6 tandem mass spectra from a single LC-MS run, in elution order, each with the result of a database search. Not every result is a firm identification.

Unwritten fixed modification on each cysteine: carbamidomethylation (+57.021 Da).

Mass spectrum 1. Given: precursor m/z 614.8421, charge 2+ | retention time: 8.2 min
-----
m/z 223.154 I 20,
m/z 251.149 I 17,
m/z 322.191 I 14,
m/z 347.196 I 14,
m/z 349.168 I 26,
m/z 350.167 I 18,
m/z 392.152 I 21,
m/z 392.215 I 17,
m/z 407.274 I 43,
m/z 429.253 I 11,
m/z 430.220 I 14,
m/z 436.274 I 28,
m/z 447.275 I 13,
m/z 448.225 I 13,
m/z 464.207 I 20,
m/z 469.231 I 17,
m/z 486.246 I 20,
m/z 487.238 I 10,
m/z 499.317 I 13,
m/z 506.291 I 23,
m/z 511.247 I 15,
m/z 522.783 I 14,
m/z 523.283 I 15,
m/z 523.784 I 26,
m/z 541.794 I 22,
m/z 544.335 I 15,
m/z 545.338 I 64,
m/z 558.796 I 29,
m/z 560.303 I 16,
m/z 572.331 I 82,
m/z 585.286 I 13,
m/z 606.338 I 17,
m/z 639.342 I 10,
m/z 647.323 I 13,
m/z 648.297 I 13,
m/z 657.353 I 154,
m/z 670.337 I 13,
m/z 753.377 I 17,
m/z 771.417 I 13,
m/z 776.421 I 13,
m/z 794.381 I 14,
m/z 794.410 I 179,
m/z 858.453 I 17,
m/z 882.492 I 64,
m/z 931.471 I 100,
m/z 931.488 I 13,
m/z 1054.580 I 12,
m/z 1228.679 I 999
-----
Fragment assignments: nothing assigned
Putative peptide: no reliable match

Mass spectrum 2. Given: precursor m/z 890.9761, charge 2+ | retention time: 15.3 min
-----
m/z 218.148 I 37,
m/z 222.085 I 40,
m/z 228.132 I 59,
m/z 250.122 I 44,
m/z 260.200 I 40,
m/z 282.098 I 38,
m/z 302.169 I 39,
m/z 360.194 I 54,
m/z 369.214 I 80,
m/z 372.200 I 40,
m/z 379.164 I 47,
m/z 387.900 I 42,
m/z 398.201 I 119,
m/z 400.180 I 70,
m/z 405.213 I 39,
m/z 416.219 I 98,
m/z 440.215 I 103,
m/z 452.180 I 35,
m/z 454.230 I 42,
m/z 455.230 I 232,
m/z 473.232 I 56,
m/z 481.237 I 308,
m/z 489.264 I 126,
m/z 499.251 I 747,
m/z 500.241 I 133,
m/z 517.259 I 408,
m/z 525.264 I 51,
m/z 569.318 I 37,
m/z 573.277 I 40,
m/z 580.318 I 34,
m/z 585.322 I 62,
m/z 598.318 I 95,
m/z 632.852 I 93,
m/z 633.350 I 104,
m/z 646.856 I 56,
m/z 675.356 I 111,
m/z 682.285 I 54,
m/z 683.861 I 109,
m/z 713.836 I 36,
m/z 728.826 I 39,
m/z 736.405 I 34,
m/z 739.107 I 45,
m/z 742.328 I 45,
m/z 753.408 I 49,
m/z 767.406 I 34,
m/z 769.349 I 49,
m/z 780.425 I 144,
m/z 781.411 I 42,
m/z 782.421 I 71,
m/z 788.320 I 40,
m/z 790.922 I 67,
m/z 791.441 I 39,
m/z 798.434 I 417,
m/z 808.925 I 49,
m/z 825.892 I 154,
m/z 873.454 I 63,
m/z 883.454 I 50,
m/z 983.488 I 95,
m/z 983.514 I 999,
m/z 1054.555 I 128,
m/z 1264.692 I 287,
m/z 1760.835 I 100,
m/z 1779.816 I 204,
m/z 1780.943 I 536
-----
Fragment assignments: nothing assigned
Putative peptide: unassigned

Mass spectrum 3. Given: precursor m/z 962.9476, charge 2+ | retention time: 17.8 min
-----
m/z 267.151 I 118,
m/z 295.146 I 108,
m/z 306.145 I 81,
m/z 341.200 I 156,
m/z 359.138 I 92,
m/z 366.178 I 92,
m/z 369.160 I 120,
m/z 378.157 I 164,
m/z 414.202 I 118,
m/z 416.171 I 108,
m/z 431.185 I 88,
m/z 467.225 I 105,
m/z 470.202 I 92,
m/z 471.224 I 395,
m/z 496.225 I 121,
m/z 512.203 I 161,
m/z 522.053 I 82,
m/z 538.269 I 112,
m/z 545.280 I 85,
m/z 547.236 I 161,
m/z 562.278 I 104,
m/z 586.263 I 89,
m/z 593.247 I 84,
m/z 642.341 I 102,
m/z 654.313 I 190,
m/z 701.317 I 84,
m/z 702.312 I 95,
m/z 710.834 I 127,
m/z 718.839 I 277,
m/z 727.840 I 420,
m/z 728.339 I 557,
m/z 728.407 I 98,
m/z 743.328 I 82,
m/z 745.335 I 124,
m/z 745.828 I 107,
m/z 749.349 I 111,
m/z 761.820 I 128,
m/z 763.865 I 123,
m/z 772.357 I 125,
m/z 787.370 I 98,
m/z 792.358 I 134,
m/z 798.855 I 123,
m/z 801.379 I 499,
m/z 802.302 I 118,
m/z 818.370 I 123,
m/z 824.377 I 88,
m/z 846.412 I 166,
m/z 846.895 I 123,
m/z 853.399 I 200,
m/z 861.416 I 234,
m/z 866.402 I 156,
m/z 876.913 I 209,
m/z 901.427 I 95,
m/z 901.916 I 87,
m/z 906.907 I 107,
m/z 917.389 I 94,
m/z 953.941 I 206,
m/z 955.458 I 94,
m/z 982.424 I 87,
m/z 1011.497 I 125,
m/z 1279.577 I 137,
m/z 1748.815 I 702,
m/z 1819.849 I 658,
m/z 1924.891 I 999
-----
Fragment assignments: nothing assigned
Putative peptide: no peptide assigned

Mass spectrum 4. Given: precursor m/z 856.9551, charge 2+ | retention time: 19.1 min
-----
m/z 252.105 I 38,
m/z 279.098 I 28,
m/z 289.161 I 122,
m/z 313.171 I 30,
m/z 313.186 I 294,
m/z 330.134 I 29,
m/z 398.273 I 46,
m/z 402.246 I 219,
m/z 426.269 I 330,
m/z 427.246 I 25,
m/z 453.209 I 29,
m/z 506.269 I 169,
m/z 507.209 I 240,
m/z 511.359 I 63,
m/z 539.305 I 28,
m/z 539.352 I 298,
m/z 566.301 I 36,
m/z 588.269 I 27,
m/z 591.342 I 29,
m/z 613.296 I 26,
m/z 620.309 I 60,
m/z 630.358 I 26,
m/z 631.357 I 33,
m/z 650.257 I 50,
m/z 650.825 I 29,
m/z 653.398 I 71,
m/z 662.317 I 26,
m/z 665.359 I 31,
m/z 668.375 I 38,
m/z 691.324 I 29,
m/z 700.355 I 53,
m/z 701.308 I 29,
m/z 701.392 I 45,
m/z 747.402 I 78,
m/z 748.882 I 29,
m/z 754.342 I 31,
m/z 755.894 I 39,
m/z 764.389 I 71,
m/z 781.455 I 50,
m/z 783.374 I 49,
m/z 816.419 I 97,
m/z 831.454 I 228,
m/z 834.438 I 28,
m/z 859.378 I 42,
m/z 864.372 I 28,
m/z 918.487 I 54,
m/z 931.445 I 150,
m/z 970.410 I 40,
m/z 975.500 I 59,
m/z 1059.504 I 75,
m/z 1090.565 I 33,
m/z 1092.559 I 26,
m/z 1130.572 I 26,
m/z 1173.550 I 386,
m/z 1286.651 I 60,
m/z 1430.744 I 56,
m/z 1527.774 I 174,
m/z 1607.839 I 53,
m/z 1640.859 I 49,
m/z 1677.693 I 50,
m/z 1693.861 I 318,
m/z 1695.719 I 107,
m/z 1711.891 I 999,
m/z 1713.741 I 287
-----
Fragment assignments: nothing assigned
Putative peptide: not identified

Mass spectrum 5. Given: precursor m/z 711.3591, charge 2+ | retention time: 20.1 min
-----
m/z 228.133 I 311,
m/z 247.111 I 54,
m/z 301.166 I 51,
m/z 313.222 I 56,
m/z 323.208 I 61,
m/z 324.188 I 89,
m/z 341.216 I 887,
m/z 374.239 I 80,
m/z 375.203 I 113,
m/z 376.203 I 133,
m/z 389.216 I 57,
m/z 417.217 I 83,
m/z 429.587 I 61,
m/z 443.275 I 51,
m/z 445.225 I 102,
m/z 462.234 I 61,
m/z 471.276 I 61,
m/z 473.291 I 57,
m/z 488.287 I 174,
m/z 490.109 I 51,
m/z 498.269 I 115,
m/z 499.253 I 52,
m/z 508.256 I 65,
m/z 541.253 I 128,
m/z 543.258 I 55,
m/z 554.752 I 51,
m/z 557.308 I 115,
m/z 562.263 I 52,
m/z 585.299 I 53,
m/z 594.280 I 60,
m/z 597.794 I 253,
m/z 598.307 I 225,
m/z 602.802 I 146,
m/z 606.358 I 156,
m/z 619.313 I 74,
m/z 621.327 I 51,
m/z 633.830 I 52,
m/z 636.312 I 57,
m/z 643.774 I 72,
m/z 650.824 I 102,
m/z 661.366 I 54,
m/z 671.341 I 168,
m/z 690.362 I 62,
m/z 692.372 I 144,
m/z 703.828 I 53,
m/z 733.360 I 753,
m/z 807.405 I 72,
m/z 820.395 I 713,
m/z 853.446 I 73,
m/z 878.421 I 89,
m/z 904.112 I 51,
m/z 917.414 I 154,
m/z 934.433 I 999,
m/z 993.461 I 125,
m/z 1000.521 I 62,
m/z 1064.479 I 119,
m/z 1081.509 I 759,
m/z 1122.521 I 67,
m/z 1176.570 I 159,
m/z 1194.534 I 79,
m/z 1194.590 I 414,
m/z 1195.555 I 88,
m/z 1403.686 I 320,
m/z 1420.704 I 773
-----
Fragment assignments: nothing assigned
Putative peptide: not identified

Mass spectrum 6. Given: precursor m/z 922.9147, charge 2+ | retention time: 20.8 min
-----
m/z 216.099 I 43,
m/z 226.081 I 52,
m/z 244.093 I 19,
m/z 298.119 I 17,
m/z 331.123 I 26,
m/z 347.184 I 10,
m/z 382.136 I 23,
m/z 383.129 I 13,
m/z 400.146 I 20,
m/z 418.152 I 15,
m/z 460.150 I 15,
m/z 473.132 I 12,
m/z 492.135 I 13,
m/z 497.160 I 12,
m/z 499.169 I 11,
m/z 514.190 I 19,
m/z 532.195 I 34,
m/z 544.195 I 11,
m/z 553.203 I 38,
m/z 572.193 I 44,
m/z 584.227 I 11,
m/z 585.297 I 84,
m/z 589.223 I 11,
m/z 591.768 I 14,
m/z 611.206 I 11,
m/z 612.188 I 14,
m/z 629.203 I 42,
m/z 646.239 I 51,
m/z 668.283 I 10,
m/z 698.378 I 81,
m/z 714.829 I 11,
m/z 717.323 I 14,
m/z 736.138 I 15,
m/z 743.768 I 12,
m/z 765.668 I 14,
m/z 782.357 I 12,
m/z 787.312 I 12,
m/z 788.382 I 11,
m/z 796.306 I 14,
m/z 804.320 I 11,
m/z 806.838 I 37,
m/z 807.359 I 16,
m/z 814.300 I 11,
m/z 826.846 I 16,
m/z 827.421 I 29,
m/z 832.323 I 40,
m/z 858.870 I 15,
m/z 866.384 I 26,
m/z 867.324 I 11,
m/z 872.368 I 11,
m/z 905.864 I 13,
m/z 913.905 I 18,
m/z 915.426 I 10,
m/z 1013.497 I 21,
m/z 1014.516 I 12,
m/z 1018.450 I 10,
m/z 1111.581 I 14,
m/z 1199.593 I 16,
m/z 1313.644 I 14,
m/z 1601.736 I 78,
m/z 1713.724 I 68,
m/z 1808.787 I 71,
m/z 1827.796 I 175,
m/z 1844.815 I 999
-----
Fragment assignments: nothing assigned
Putative peptide: no peptide assigned

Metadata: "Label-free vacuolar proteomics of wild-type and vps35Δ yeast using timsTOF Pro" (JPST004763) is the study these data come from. Sample species: Saccharomyces cerevisiae. Recorded for this sample: strain: BY4741; material: isolated vacuoles; genotype: wild type; time: stationary phase. Enzyme used for proteolysis: trypsin. Spectra from timsTOF Pro.